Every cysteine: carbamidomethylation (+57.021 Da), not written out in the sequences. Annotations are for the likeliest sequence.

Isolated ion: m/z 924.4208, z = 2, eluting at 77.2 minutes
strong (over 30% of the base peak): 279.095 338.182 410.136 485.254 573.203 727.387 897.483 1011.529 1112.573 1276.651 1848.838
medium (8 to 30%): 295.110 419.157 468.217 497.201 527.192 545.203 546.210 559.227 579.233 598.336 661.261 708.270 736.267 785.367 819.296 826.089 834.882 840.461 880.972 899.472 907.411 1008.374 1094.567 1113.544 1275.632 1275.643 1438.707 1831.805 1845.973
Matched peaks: b2 279.095; int. MY 295.110; y2 338.182; b3 410.136; y3-NH3 468.217; y3 485.254; a4 545.203; b4 573.203; y4 598.336; a5 708.270; y5 727.387; b5 736.267; y12 2+ 785.367; b6-H2O 819.296; y6 840.461; y7 897.483; b8 1008.374; y8 1011.529; y9-H2O 1094.567; y9 1112.573; y10 1275.632; y11 1438.707
Leading candidate: YDMYYTNGLELFYR (confidence 99%)
Modifications: none
Calculated mass: 1846.8236 Da
Matched intensity: 69%
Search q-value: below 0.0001
Source protein: Lipid A deacylase LpxR family protein (SAMN05444388_111132, A0A1M5TH62)

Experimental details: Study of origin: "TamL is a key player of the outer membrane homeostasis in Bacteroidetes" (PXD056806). The biological material was derived from Flavobacterium johnsoniae. Conditions of this sample: medium: CYE medium. Peptides were produced with trypsin as the protease. Tandem mass spectra were obtained on timsTOF Pro.